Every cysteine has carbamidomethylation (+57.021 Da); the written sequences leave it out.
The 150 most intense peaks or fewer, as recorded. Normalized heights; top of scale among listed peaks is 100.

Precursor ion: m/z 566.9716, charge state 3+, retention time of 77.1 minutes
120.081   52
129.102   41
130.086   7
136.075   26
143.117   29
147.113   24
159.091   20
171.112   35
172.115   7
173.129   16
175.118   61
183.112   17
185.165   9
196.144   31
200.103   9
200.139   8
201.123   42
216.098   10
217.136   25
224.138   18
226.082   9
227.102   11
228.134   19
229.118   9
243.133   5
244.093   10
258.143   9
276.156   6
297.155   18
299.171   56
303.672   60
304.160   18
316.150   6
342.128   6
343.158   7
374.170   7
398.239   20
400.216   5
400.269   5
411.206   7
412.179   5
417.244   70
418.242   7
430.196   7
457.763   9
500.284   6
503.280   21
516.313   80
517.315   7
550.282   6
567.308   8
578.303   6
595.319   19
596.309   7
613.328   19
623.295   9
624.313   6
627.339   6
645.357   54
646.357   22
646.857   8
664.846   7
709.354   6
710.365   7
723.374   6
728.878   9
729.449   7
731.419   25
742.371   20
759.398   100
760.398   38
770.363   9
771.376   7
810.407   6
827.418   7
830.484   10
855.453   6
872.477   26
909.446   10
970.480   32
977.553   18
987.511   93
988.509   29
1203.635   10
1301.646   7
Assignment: VAQVNTVDINEVLER
ID confidence: confident
Modified residues: none
Chemical formula: C72H123N21O26
Monoisotopic mass: 1697.8948 Da
Mass error: -1.1 ppm
Cleavages seen: 12 of 14
Source protein: Probable manganese-dependent inorganic pyrophosphatase (ppaC, O68579)
Protein positions: 217-231
Observed mass: 1697.893 Da
Fragment annotation: y1 (175.118), y2 (304.160), y3 (417.244), y4 (516.313), y5 (645.357), y6 (759.398), y7 (872.477), y8 (987.511), b2 (171.112), b3 (299.171), b4 (398.239), b6 (613.328), b8 (827.418), y3-NH3 (400.216), y5-H2O (627.339), y6-NH3 (742.371), y7-NH3 (855.453), y8-NH3 (970.480), b6-H2O (595.319), b6-NH3 (596.309), a2 (143.117), TV-CO internal (173.129), TV-H2O internal (183.112), AQ internal (200.103), QV-CO internal (200.139), TV internal (201.123), NT internal (216.098), NE-H2O internal (226.082), QV internal (228.134), DI internal (229.118), LE internal (243.133), NE internal (244.093), TVD internal (316.150), DIN internal (343.158), b2 iso1 (172.115), y4 iso1 (517.315), y5 iso1 (646.357), y6 iso1 (760.398), y8 iso1 (988.509)

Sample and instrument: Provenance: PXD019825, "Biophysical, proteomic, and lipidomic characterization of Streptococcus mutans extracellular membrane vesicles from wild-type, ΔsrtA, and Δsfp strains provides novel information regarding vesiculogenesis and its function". Organism(s): Streptococcus mutans serotype C. Recorded for this sample: material: cytoplasmic membrane; medium: Terleckyj defined medium; genotype: wild type. The protease here was trypsin. For these measurements the instrument was Q Exactive HF.